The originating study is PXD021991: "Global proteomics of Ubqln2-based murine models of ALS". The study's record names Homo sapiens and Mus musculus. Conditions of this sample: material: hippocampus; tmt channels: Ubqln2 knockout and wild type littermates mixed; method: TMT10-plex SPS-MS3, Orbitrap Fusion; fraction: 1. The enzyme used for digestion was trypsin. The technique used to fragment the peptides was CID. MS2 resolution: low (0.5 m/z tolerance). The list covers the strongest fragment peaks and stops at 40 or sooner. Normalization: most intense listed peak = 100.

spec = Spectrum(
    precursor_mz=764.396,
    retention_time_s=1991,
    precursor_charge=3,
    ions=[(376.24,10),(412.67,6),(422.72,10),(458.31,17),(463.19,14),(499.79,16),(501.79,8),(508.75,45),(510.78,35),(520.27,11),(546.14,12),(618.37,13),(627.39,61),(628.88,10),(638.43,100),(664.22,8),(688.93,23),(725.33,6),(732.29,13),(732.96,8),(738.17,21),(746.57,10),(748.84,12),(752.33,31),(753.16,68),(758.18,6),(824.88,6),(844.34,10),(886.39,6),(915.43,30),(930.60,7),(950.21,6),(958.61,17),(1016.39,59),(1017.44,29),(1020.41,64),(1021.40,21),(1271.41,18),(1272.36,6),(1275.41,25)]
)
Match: (+229.16)-VEGSNGAATPSAPVC(+57.02)GSGSK(+229.16)
Estimated probability: 0.99
Elemental formula: C89[13C]8H161N25[15N]2O34S | Monoisotopic mass: 2290.1629 Da | Intensity explained: 73% | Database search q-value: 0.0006 | Organism: Mus musculus | Neutral mass: 2290.166 Da
Annotated peaks:
m/z 376.24: y1
m/z 412.67: y6^2
m/z 422.72: b7^2
m/z 458.31: b2 or b8^2
m/z 463.19: y2
m/z 508.75: b9^2
m/z 510.78: y8^2
m/z 520.27: y3
m/z 546.14: y9^2
m/z 627.39: b12-18^2
m/z 638.43: y11^2
m/z 664.22: y5
m/z 688.93: y12^2
m/z 725.33: b14-18^2
m/z 844.34: b7
m/z 886.39: b17^2
m/z 915.43: b8
m/z 958.61: b19^2
m/z 1016.39: b9
m/z 1017.44: b9 13C
m/z 1020.41: y8
m/z 1021.40: y8 13C
m/z 1271.41: b12
m/z 1272.36: b12 13C
m/z 1275.41: y11